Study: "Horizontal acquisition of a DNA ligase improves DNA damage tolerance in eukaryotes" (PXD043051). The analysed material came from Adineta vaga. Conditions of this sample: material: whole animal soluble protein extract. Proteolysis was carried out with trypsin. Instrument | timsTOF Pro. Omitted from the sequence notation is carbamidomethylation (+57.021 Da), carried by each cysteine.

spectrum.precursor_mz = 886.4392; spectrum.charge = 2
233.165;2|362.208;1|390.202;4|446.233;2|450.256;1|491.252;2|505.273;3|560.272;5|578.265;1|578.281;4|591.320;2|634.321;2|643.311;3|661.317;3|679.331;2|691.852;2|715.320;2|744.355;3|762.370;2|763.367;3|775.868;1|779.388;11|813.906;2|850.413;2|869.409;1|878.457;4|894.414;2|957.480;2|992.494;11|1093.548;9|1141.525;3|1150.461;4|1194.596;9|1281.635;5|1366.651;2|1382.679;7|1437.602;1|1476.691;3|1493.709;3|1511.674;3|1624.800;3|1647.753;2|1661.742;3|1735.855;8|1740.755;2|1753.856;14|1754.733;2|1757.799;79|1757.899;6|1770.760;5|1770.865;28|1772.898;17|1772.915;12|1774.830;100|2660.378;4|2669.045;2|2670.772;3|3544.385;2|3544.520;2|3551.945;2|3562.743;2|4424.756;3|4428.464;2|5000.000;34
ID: FLETSTTNVNTNTTTK
Posterior probability: 0.99
Modified residues: none | Formula: C74H122N20O30 | Error: +0.2 ppm | Matched intensity: 19% | Backbone bonds with an ion: 9 of 15 | Residues the ladder does not order: L2-E3, N10-N12, T13-K16
Interpreted peaks: a2 at 233.165 | a3 at 362.208 | b3 at 390.202 | y4 at 450.256 | b4 at 491.252 | b5-H2O at 560.272 | b5 at 578.281 | b6-H2O at 661.317 | b6 at 679.331 | b7-H2O at 762.370 | y7 at 779.388 | y8 at 878.457 | b8 at 894.414 | y9 at 992.494 | y10 at 1093.548 | y11 at 1194.596 | y12 at 1281.635 | y13 at 1382.679 | y14-H2O at 1493.709 | y15 at 1624.800